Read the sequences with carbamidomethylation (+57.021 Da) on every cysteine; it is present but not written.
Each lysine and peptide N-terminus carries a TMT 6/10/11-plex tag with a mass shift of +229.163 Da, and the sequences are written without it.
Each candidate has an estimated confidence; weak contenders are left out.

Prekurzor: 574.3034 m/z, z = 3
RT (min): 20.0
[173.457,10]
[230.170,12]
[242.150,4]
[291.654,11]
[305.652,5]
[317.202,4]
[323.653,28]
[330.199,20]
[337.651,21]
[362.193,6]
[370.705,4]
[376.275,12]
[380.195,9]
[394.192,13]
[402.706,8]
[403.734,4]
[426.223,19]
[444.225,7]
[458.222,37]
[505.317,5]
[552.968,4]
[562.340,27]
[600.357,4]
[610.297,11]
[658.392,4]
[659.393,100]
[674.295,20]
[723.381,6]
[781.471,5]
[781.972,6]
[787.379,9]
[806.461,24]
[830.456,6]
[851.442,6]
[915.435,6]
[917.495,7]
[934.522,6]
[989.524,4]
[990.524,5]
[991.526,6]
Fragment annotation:
mz,ion
376.275,y1 +K
505.317,y2 +E
562.340,y3 +G
659.393,y4 +P
330.199,y4(2+)
806.461,y5 +F
403.734,y5(2+)
934.522,y6 +Q
674.295,b3 +M(+15.99)CH
337.651,b3(2+)
787.379,b4 +L
394.192,b4(2+)
915.435,b5 +Q
458.222,b5(2+)
917.495,y6-NH3
610.297,b3-CH4SO
723.381,b4-CH4SO
851.442,b5-CH4SO
552.968,prec-CH4SO(3+)
242.150,internal LQ
230.170,cleaved tag
First choice: M(+15.99)CHLQFPGEK
P(correct): 0.99
Calculated monoisotopic mass: 1719.8842 Da | Intensity explained: 70% | Bond coverage: 7 of 9 | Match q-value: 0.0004 | Protein's organism: Homo sapiens | Residues whose order the peaks leave open: M1-H3

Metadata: Sample: Homo sapiens. Recorded for this sample: material: sperm from semen; clinical group: normal. Proteins were digested with trypsin. Fragmentation was carried out by HCD, with Orbitrap Fusion as the instrument.